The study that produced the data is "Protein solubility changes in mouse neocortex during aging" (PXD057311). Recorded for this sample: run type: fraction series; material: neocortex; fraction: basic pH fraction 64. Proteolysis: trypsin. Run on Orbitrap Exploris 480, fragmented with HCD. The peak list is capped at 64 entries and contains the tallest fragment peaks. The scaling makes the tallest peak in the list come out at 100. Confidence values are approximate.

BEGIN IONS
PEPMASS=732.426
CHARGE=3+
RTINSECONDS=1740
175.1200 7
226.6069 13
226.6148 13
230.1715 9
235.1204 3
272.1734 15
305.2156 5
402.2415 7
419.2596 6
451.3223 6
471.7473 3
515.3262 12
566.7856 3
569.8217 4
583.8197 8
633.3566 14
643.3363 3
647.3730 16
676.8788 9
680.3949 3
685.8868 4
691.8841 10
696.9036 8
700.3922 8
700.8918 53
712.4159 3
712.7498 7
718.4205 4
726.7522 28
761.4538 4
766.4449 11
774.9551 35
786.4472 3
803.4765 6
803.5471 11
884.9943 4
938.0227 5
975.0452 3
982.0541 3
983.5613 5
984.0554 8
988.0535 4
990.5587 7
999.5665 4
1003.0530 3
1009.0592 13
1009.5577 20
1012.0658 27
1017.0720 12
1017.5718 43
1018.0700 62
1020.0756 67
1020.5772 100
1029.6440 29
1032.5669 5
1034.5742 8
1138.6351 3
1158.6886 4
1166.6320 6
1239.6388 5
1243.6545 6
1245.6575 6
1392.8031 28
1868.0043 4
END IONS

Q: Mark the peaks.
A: y1 175.12 | y2 272.17 | tag ion 305.22 | b4++ 402.24 | b1 419.26 | y6++ 515.33 | b7++ 583.82 | b3 647.37 | y9++ 696.90 | prec-NH3+++ 726.75 | y10-NH3++ 766.44 | y10++ 774.96 | b4-NH3 786.45 | b4 803.48 | y4 803.55 | y6 1029.64 | a7 1138.64 | y7 1158.69 | b7 1166.63 | y9 1392.80

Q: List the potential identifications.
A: [TMTpro]-NLDRPHEPEK[TMTpro]VPR (99%)